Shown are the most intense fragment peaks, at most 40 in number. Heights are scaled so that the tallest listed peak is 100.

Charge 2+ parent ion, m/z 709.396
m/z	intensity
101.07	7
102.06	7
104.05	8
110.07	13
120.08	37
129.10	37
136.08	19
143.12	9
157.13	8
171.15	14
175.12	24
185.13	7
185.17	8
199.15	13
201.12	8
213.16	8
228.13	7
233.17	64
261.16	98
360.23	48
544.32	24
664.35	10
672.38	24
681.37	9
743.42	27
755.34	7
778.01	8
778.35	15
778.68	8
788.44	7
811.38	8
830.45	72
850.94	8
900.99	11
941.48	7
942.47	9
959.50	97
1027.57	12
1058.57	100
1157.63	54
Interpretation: FLVVESAQGQLAR [99%]
PTMs: none; Elemental formula: C63H104N18O19; Theoretical neutral mass: 1416.7725 Da; Backbone bonds with an ion: 8 of 12; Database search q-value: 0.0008; Cleavage: one end was not made by the enzyme; Residues whose order the peaks leave open: F1-L2, G9-A12
Annotation: 101.07 -> Imm-Q, 102.06 -> Imm-E, 120.08 -> Imm-F, 157.13 -> int LA-CO, 171.15 -> int VV-CO, 175.12 -> y1, 185.13 -> int LA, 185.17 -> int LV-CO, 199.15 -> int VV, 213.16 -> int LV, 233.17 -> a2, 261.16 -> b2, 360.23 -> b3, 544.32 -> y5, 672.38 -> y6, 743.42 -> y7, 830.45 -> y8, 941.48 -> y9-H2O, 942.47 -> y9-NH3, 959.50 -> y9, 1058.57 -> y10, 1157.63 -> y11

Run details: Sample origin: Desulfofundulus sp. TPOSR. The sample: strain: TPOSR (DSM 110707); genome: GCF_011393055.1; material: cells; treatment: lactate (20 mM) as electron donor; time: mid-exponential phase. Proteolytic enzyme: trypsin. Instrument and fragmentation method: Orbitrap Exploris 480, HCD.